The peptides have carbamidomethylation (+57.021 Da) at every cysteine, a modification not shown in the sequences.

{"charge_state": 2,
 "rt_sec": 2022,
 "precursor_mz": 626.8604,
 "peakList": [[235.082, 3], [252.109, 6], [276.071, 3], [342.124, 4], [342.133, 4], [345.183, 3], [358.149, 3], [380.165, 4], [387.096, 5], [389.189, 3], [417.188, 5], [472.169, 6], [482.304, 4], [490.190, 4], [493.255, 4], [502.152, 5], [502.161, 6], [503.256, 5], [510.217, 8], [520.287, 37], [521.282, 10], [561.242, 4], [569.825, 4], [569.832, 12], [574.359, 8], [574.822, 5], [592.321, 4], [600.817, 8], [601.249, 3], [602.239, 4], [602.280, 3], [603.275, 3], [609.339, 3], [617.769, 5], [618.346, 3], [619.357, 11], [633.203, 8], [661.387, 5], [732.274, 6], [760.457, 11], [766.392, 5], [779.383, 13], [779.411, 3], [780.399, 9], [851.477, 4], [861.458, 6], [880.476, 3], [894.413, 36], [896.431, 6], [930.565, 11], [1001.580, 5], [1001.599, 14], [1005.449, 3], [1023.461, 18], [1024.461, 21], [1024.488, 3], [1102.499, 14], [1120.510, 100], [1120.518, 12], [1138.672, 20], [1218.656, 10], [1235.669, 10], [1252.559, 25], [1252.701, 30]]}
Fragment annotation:
574.36 y6
661.39 y7
760.46 y8
930.57 y10
1001.60 y11
1138.67 y12
569.83 y12++
252.11 b2
380.17 b4
493.26 b5
592.32 b6
766.39 b8
235.08 b2-NH3
861.46 b9-H2O
618.35 parent-NH3++
1252.70 parent
Top candidate: NHAGIVSSLIGGK (confident, 99%)
Monoisotopic mass: 1251.6935 Da
Mass error: +10.1 ppm
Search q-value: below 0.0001
Order not fixed by the main ion series: L9-K13

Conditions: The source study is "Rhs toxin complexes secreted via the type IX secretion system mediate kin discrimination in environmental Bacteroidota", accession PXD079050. Organism: Chryseobacterium nematophagum. Experimental condition: material: culture supernatant (secreted proteins); time: overnight culture; extract: TCA precipitation. Proteins were proteolysed with trypsin. Instrument: timsTOF HT.